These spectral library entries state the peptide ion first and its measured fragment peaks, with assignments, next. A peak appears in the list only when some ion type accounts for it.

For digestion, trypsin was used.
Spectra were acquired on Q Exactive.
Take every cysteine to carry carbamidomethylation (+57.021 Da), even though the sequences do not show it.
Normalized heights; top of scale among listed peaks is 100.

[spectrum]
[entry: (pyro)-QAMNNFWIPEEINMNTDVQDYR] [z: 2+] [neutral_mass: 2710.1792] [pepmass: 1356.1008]
|idx|Mass|Abund %|annotation|
|---|---|---|---|
|1|1723.762|100|y14+|
|2|689.271|66|b6+|
|3|542.203|19|b5+|
|4|875.350|17|b7+|
|5|338.183|14|y2+|
|6|680.335|10|y5+|
|7|1836.837|10|y15+|
|8|525.176|7|b5-NH3+|
|9|1255.534|7|y10+|
|10|858.323|5|b7-NH3+|
|11|1368.615|4|y11+|
|12|672.247|4|b6-NH3+|
|13|1706.741|2|y14-NH3+|
|14|1497.655|2|y12+|
|15|1142.488|2|y9+ iso1|
|16|1141.494|1|y9+|
|17|988.435|1|b8+|
|18|314.117|1|b3+|
|19|229.093|1|int. NN|
|20|1010.458|1|y8+|
|21|453.210|1|y3+|
|22|661.278|1|a6+|
P(correct): 99%